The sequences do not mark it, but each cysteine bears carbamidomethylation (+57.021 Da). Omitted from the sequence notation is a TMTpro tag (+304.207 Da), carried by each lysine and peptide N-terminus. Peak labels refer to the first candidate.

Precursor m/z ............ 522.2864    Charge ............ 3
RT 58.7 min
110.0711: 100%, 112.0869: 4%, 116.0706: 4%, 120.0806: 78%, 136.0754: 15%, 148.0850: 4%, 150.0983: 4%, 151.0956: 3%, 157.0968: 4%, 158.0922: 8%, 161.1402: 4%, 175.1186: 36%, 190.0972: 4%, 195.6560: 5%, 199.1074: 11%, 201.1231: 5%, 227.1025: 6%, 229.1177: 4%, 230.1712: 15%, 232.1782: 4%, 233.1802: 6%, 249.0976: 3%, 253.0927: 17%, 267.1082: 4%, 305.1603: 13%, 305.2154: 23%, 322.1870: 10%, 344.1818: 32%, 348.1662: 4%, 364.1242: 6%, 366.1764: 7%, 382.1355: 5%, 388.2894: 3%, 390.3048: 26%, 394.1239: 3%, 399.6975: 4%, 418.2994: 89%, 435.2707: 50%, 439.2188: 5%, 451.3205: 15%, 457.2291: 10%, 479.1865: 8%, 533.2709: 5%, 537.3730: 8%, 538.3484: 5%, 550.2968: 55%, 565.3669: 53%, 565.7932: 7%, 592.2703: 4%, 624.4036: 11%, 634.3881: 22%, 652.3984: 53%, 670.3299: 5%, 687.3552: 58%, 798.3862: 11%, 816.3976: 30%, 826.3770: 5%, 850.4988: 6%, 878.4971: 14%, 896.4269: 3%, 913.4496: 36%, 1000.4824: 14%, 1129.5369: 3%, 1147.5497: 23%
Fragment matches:
ion	m/z
y1	175.1186
y2	322.1870
y3	435.2707
y4	550.2968
y5	687.3552
y5^2+	344.1818
y6	816.3976
y7	913.4496
y7^2+	457.2291
y8	1000.4824
y9	1147.5497
b1	418.2994
b2	565.3669
b3	652.3984
b5	878.4971
b7^2+	565.7932
y1-NH3	158.0922
y2-NH3	305.1603
y4-NH3	533.2709
y5-NH3	670.3299
y6-H2O	798.3862
y6-H2O^2+	399.6975
y7-NH3	896.4269
y9-H2O	1129.5369
b3-H2O	634.3881
a1	390.3048
a2	537.3730
a3	624.4036
a5	850.4988
internal PE-CO	199.1074
internal DI-CO	201.1231
internal PE	227.1025
internal DI	229.1177
internal EH-H2O	249.0976
internal HD	253.0927
internal EH	267.1082
internal EHD-H2O	364.1242
internal HDI	366.1764
internal EHD	382.1355
internal PEHD	479.1865
internal PEHDI	592.2703
H immonium	110.0711
R-NH3 immonium	112.0869
F immonium	120.0806
intact tag	305.2154
Candidate: IFSPEHDIFR (0.99)
Calculated monoisotopic mass: 1563.8370 Da; Precursor error: +0.2 ppm; Cleavages seen: 9 of 9; Protein: Long-chain specific acyl-CoA dehydrogenase, mitochondrial (ACADL, P28330); Residues: 52-61; Protein's organism: Homo sapiens; Measured neutral mass: 1563.837 Da; Order taken from the database: none

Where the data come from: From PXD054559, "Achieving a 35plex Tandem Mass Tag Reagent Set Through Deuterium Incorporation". The biological material was derived from Homo sapiens. Recorded for this sample: material: cells. The peptides come from proteins digested with trypsin. Tandem mass spectra were obtained by HCD.